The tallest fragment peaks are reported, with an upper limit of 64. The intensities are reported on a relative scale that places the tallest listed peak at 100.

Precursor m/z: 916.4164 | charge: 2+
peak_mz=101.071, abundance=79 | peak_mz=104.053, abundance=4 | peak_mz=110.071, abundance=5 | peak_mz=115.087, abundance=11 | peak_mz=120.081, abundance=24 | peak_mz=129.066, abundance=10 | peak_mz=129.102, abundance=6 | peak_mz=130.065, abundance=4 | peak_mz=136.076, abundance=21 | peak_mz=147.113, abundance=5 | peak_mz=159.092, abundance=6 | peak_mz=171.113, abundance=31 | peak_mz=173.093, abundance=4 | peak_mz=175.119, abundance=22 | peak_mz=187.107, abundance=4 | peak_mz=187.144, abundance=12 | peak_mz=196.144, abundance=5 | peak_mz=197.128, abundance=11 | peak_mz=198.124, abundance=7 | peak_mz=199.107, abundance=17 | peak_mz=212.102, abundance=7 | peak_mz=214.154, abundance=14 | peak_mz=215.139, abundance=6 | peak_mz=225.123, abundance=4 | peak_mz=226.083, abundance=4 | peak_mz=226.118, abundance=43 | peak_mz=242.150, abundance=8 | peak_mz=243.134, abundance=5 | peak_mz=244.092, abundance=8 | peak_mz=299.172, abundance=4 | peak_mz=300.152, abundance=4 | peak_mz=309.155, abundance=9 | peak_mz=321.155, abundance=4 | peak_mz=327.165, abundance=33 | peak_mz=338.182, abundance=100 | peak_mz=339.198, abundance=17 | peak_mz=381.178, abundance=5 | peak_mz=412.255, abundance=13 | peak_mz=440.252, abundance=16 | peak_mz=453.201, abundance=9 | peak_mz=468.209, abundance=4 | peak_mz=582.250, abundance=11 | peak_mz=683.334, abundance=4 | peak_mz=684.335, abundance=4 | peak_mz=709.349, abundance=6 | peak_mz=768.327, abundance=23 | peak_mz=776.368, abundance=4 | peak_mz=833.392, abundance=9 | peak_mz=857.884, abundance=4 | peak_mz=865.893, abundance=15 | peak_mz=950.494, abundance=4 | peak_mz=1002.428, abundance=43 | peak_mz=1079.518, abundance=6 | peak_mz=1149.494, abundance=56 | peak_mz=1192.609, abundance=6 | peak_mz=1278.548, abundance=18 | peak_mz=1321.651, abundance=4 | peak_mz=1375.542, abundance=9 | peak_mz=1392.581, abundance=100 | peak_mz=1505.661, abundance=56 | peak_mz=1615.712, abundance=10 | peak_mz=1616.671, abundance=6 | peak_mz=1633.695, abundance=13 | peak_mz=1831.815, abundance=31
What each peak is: 101.071 (immonium Q); 120.081 (immonium F); 136.076 (immonium Y); 159.092 (immonium W); 171.113 (a2); 175.119 (y1); 198.124 (int(PQ-CO)); 199.107 (b2); 214.154 (int(QI-CO)); 226.083 (int(NE-H2O)); 226.118 (int(PQ)); 242.150 (int(QI)); 244.092 (int(NE)); 299.172 (a3); 309.155 (b3-H2O); 321.155 (y2-NH3); 327.165 (b3); 338.182 (y2); 412.255 (a4); 440.252 (b4); 582.250 (y4); 683.334 (b6); 768.327 (y5); 865.893 (y13++); 1002.428 (y7); 1149.494 (y8); 1278.548 (y9); 1375.542 (y10-NH3); 1392.581 (y10); 1505.661 (y11); 1615.712 (y12-H2O); 1831.815 (parent)
Leading candidate: TPQINEFSFWEDYR, probability 99%
Chemical formula: C85H114N20O26
Monoisotopic mass: 1830.8213 Da
Mass error: -1.7 ppm
Intensity explained: 80%
Backbone bonds with an ion: 11 of 13
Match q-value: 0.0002
Residues the ladder does not order: S8-F9, E11-D12

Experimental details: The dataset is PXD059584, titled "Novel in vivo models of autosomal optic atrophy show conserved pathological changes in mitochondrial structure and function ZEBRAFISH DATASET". The specimen is from Danio rerio. Conditions of this sample: material: larval heads. The protease here was trypsin. Spectra from Q Exactive. The peak lists were processed by MaxQuant, which moves fragments of known charge to their 1+ m/z.